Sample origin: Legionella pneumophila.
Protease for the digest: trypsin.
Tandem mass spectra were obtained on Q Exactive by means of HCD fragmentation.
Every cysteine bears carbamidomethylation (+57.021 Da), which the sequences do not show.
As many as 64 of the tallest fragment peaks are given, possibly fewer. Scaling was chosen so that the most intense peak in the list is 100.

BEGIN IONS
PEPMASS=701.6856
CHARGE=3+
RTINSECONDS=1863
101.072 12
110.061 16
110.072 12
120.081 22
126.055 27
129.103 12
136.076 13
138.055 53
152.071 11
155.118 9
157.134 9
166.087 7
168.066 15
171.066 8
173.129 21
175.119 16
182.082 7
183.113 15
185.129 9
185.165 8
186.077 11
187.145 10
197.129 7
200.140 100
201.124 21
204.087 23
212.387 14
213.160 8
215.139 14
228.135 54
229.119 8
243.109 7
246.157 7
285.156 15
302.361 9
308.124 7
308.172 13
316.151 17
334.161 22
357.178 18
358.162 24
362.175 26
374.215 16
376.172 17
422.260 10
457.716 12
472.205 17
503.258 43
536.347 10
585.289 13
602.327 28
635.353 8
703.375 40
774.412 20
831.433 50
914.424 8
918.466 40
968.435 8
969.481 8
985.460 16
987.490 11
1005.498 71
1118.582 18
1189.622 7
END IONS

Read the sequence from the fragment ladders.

Precursor m/z = 701.6856, charge = 3+, neutral mass = 2102.035 Da.

y series, read from the C-terminus, starting from water plus a proton (19.018):
y1 175.119: +156.101 = R
y2 246.157: +71.038 = A
y3 374.215: +128.058 = Q
y4 503.258: +129.043 = E
y5 602.327: +99.069 = V
y6 703.375: +101.048 = T
y7 774.412: +71.037 = A
y8 831.433: +57.021 = G
y9 918.466: +87.033 = S
y10 1005.498: +87.032 = S
y11 1118.582: +113.084 = L/I
y12 1189.622: +71.040 = A
End of the y ladder to MH+: 913.42 = a gap (residues unknown)

b series, read from the N-terminus, beginning at a proton (1.007):
b2 228.135: +227.128 = possibly A + R, or L/I + N, or Q + V
b3 357.178: +129.043 = E
b4 472.205: +115.027 = D
b5 585.289: +113.084 = L/I
b 914.424: +329.135 = a gap (residues unknown)
b 985.460: +71.036 = A

Partial sequence: <gap 227.128>EDL<gap 329.135>ALSSGATVEQAR. L is written for L/I.

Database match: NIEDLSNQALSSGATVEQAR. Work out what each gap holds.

NI weighs 227.127, for the gap of 227.128.
SNQ weighs 329.134, for the gap of 329.135.
The whole peptide comes to 2102.024 Da, against 2102.035 measured.

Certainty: 0.99
What each peak is: 200.140 (a2) | 1005.498 (y10) | 228.135 (b2) | 831.433 (y8) | 503.258 (y4) | 703.375 (y6) | 918.466 (y9) | 602.327 (y5) | 358.162 (int(IED)) | 201.124 (int(LS)) | 173.129 (int(LS-CO)) | 774.412 (y7) | 1118.582 (y11) | 357.178 (b3) | 316.151 (int(DLS)) | 472.205 (b4) | 175.119 (y1) | 985.460 (b9) | 374.215 (y3) | 183.113 (int(LS-H2O)) | 585.289 (b5) | 101.072 (imm(Q)) | 987.490 (y10-H2O) | 185.129 (int(AL)) | 157.134 (int(AL-CO)) | 914.424 (b8) | 229.119 (int(DL)) | 968.435 (b9-NH3) | 1189.622 (y12) | 243.109 (int(NQ)) | 246.157 (y2)